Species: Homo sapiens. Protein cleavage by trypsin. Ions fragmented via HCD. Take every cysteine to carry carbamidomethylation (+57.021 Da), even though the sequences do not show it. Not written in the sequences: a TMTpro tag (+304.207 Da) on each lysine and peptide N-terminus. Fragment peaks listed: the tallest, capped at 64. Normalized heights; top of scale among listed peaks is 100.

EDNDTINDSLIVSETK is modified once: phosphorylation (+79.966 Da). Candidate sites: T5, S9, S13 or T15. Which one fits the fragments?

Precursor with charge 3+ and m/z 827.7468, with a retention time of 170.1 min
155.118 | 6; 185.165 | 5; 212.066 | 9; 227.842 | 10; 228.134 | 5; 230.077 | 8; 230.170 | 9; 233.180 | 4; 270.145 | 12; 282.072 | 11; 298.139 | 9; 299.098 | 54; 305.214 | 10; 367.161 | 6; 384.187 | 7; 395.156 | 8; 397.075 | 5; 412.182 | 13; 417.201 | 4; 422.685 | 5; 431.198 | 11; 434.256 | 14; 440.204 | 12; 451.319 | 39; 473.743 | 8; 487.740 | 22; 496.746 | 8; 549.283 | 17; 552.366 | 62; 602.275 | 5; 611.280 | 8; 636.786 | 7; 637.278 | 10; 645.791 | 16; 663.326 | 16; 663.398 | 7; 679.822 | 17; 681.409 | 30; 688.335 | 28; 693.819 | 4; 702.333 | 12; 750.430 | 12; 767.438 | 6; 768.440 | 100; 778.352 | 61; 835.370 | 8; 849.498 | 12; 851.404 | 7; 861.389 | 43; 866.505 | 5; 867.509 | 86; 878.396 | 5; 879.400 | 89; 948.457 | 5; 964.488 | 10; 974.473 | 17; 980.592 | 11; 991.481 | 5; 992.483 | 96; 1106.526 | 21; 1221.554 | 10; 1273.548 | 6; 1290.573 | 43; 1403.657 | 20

The modification lies on S9, hence EDNDTINDS[+79.9663]LIVSETK. Agreement with b5 at 879.400, b6 at 992.483 and b7 at 1106.526 is found for S9 but not for T5. Modification at S9 explains y4 at 768.440, y5 at 867.509 and y6 at 980.592; modification at S13 does not. Judged by y2 at 552.366, y4 at 768.440 and y5 at 867.509, the fit is to S9 and not to T15.

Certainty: 99%
Labelled peaks:
- y1, 451.32
- y2, 552.37
- y3, 681.41
- y4, 768.44
- y5, 867.51
- y6, 980.59
- b1, 434.26
- b2, 549.28
- b3, 663.33
- b4, 778.35
- b5, 879.40
- b6, 992.48
- b7, 1106.53
- b8, 1221.55
- y3-H2O, 663.40
- y4-H2O, 750.43
- y5-H2O, 849.50
- b5-H2O, 861.39
- b6-H2O, 974.47
- b9-H3PO4, 1290.57
- b10-H3PO4, 1403.66
- a5, 851.40
- a6, 964.49
- internal IN, 228.13
- internal DN, 230.08
- internal NDS[+79.9663], 397.08
- whole tag, 305.21